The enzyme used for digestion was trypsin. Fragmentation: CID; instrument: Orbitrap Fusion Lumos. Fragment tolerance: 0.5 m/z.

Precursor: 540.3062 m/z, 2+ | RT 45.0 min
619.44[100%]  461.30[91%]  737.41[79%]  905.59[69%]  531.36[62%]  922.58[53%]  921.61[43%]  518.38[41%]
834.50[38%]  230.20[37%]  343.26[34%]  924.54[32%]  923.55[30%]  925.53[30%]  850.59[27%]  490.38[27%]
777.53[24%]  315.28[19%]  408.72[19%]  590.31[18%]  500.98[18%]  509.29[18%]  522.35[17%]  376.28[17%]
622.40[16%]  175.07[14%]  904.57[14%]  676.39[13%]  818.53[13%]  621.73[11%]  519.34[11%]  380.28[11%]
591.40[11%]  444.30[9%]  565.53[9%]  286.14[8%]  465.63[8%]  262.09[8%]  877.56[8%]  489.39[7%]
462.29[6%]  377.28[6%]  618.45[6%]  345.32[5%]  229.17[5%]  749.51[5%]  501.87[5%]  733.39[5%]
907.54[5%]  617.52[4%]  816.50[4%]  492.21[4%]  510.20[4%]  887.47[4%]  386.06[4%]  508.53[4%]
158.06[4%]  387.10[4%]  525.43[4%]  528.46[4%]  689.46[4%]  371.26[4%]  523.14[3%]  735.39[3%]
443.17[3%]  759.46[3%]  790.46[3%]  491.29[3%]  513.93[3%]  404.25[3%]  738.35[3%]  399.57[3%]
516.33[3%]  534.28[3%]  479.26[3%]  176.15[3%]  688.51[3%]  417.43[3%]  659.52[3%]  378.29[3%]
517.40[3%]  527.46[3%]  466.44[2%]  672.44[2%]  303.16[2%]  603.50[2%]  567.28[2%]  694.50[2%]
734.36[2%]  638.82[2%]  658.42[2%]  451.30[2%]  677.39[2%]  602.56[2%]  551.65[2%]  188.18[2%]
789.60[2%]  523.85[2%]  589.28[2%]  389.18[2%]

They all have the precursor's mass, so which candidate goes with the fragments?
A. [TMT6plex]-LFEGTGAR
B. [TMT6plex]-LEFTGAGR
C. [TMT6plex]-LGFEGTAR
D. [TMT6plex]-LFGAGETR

Option A: [TMT6plex]-LFEGTGAR. The matched b and y ions number 13 for A, 8 for B, 8 for C and 8 for D.

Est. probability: 0.99
Assignments:
  175.07 y1
  229.17 y2-17
  303.16 y3
  315.28 a1
  343.26 b1
  404.25 y4
  444.30 y5-17
  461.30 y5
  490.38 b2
  491.29 b2 isotope
  531.36 precursor-18^2+
  590.31 y6
  619.44 b3
  658.42 b4-18
  676.39 b4
  677.39 b4 isotope
  737.41 y7
  738.35 y7 isotope
  749.51 a5
  759.46 b5-18
  777.53 b5
  816.50 b6-18
  834.50 b6
  877.56 a7
  887.47 b7-18
  905.59 b7